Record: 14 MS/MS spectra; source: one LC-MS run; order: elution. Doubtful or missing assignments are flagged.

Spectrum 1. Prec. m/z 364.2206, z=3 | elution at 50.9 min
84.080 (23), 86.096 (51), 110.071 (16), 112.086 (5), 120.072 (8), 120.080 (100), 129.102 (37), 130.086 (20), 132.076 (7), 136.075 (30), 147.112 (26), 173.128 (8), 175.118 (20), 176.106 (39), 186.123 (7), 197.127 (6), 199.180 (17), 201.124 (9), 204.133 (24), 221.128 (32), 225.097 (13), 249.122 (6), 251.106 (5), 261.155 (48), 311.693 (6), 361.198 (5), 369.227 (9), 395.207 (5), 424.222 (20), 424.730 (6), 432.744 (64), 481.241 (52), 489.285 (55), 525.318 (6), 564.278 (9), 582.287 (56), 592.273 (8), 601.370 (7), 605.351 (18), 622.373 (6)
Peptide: LINQPRPPR - 95%
Calculated mass: 1089.6407 Da
Precursor error: -0.7 ppm
Share of listed intensity explained: 31%
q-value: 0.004
Order not shown by the fragments: N3-Q4
Fragment matches:
86.096 immonium L/I
112.086 immonium R-NH3
175.118 y1
199.180 a2
311.693 y5++
369.227 y3
424.222 y7-NH3++
432.744 y7++
489.285 y8++
525.318 y4
605.351 y5-NH3
622.373 y5

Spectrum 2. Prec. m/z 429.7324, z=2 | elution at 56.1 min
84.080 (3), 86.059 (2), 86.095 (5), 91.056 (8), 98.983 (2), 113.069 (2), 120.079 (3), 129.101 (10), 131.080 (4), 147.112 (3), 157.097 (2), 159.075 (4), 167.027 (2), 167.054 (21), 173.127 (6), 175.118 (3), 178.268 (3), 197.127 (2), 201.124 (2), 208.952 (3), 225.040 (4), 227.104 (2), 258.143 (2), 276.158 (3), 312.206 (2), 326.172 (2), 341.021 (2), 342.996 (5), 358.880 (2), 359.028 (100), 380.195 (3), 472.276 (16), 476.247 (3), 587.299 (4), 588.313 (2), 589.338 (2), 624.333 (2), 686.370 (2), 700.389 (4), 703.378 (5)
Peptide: GTLDPVEK - 90%
Calculated mass: 857.4494 Da
Precursor error: +0.9 ppm
Share of listed intensity explained: 23%
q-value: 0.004
Order not shown by the fragments: G1-T2, P5-V6
Fragment matches:
84.080 immonium K-NH3
86.095 immonium L/I
129.101 y1-H2O
131.080 a2
147.112 y1
159.075 b2
258.143 y2-H2O
276.158 y2
472.276 y4
587.299 y5
700.389 y6

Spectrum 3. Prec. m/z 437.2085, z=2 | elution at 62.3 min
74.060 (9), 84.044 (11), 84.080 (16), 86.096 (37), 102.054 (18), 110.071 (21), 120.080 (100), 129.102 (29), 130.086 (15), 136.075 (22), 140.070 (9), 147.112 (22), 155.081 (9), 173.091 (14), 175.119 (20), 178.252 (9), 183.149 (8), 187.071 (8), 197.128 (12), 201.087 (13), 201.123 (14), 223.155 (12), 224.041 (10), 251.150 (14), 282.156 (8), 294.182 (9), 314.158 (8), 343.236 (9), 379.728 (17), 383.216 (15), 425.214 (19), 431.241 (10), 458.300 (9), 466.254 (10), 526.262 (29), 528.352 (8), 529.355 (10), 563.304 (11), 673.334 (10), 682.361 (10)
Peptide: EAFTSYR - 60%
Fragment matches:
74.060 immonium T
84.044 immonium E-H2O
102.054 a1
120.080 immonium F
136.075 immonium Y
173.091 a2
175.119 y1
201.087 b2
425.214 y3
526.262 y4
673.334 y5

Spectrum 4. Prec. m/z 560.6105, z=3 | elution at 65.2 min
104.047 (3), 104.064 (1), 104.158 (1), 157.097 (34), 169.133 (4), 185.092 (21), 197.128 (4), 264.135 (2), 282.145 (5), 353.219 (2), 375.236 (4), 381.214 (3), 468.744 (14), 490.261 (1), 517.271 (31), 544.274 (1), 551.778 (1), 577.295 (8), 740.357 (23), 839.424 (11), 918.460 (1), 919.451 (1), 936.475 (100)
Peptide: no confident match

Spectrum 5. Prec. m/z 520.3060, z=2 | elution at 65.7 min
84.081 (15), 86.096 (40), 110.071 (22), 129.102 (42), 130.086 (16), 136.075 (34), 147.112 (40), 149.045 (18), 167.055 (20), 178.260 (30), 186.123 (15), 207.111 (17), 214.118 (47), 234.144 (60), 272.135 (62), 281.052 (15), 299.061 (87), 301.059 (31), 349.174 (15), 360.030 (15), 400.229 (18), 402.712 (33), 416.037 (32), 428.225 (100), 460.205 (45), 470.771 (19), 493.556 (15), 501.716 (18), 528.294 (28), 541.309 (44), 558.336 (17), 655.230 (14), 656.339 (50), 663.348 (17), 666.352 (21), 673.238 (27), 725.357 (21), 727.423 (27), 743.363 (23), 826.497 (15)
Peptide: unidentified

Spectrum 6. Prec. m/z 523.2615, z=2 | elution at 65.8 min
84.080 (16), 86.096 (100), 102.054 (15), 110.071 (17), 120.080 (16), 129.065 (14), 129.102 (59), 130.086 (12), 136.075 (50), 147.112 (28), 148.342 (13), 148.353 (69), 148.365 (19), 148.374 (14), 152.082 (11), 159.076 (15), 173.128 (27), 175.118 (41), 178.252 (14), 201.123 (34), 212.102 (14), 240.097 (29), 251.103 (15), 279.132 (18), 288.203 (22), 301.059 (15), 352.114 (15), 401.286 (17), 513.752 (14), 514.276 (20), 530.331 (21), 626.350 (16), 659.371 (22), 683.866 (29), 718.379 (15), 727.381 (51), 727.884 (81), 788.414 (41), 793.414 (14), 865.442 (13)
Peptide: EQEEELLR - 95%
Calculated mass: 1044.5088 Da
Precursor error: -0.3 ppm
Share of listed intensity explained: 29%
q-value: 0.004
Order not shown by the fragments: E1-Q2
Fragment matches:
86.096 immonium L/I
102.054 a1
175.118 y1
240.097 b2-H2O
288.203 y2
401.286 y3
530.331 y4
659.371 y5
788.414 y6

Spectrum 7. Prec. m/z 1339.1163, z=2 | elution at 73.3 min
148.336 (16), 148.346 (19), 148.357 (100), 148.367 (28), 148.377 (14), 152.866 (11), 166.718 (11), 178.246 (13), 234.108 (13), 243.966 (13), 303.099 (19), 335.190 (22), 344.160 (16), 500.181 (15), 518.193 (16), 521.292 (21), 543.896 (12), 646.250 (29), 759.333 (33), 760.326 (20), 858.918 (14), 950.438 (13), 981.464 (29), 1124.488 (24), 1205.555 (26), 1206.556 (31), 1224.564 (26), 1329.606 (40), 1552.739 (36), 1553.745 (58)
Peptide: unknown

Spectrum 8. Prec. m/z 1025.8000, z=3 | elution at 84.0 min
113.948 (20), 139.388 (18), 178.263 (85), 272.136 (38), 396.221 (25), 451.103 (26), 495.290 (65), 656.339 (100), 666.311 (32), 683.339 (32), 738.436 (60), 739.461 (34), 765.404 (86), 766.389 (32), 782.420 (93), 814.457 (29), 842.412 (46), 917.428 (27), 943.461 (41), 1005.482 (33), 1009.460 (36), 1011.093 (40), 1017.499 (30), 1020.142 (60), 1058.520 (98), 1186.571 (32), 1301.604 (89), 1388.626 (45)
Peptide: not identified

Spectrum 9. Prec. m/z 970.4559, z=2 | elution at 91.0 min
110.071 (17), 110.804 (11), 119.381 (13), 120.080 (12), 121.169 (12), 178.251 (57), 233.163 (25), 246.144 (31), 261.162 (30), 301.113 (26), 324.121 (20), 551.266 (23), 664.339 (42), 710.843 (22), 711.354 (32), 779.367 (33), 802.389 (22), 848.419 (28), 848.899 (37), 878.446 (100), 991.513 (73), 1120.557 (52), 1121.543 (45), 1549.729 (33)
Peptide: no peptide assigned

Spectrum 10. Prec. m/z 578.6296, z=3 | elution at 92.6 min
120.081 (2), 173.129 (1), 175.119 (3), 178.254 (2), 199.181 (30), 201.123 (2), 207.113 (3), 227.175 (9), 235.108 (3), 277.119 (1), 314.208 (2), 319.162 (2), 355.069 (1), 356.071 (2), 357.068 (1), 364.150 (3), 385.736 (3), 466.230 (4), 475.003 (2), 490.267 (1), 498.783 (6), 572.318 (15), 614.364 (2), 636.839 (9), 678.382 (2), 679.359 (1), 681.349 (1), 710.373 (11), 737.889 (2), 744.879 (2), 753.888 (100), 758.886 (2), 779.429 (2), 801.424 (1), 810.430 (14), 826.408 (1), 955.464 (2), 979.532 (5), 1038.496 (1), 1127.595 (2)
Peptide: LIEHGEFETVIFGDK - 90%
Calculated mass: 1732.8672 Da
Precursor error: -0.1 ppm
Share of listed intensity explained: 21%
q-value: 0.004
Order not shown by the fragments: E3-F7, V10-I11, G13-K15
Fragment matches:
120.081 immonium F
199.181 a2
227.175 b2
314.208 TVI internal
319.162 y3
466.230 y4
678.382 y6
779.429 y7
826.408 b7
1038.496 b9-H2O

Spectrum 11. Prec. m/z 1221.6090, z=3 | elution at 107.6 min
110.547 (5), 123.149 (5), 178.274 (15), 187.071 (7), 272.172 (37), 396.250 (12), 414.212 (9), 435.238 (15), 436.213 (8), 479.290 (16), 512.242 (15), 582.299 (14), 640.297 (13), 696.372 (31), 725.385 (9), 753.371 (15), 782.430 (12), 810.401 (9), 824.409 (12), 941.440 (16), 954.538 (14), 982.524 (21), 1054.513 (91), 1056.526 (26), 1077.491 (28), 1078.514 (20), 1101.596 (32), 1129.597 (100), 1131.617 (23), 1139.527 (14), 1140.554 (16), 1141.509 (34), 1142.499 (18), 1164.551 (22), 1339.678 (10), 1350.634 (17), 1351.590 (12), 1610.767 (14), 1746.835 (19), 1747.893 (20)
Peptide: no reliable match

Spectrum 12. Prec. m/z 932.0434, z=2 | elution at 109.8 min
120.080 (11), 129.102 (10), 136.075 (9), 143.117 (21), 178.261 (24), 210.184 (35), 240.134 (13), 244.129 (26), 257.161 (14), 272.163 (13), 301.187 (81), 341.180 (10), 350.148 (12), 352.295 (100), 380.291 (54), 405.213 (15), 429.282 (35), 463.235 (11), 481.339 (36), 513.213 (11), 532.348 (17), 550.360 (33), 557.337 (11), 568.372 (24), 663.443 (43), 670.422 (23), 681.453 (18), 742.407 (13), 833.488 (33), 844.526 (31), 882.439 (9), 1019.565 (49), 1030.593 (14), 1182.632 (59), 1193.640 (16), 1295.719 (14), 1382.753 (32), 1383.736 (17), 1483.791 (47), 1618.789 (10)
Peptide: KPLSRVPVGGTPIKDNGK - 35%
Fragment matches:
129.102 y1-H2O
663.443 b6-H2O
681.453 b6
1182.632 y12

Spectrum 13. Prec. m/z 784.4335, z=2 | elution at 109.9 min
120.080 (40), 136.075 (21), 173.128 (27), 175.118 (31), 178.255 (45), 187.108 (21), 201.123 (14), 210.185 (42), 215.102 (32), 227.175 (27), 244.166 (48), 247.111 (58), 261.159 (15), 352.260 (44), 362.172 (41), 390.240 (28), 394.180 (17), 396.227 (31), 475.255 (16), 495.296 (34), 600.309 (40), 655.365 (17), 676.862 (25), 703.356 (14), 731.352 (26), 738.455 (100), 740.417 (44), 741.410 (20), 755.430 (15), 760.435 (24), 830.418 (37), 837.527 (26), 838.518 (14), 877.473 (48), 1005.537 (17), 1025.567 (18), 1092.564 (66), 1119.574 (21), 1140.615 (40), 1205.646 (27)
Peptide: unassigned

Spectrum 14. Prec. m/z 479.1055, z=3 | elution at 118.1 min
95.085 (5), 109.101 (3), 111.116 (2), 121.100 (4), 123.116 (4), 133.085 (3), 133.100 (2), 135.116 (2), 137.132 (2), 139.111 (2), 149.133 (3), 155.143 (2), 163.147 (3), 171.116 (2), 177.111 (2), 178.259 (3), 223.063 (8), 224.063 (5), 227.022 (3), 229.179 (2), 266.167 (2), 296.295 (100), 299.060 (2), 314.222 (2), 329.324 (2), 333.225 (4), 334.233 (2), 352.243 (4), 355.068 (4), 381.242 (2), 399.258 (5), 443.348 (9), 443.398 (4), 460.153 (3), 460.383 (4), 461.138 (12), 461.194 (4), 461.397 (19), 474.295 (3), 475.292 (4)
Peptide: unassigned

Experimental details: Conditions of this sample: organism: Saccharomyces cerevisiae. Protease: trypsin. Fragmentation by HCD.